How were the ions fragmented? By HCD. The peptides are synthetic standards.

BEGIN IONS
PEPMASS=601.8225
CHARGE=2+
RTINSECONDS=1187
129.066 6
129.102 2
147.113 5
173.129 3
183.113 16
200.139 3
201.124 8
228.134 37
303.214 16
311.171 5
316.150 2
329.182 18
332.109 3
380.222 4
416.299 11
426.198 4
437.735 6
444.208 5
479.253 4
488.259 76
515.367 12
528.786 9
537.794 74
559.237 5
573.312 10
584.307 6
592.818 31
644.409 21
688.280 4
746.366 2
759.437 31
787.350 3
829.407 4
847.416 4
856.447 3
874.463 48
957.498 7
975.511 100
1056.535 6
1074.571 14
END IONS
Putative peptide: GAVTDDEVIRK
P(correct): 99%
Modifications: none
Formula: C50H87N15O19
Precursor mass error: +0.2 ppm
Intensity explained: 97%
Cleavages seen: 10 of 10
Precursor neutral mass: 1201.630 Da
Residues whose order the peaks leave open: none
Fragment ions: 147.113 is y1 | 303.214 is y2 | 416.299 is y3 | 515.367 is y4 | 644.409 is y5 | 759.437 is y6 | 380.222 is y6²⁺ | 874.463 is y7 | 437.735 is y7²⁺ | 975.511 is y8 | 488.259 is y8²⁺ | 1074.571 is y9 | 537.794 is y9²⁺ | 573.312 is y10²⁺ | 129.066 is b2 | 228.134 is b3 | 329.182 is b4 | 444.208 is b5 | 559.237 is b6 | 688.280 is b7 | 787.350 is b8 | 1056.535 is b10 | 129.102 is y1-H2O | 856.447 is y7-H2O | 957.498 is y8-H2O | 479.253 is y8-H2O²⁺ | 528.786 is y9-H2O²⁺ | 311.171 is b4-H2O | 426.198 is b5-H2O | 200.139 is a3 | 592.818 is prec-H2O²⁺ | 173.129 is int VT-CO | 183.113 is int VT-H2O | 201.124 is int VT | 316.150 is int VTD | 332.109 is int TDD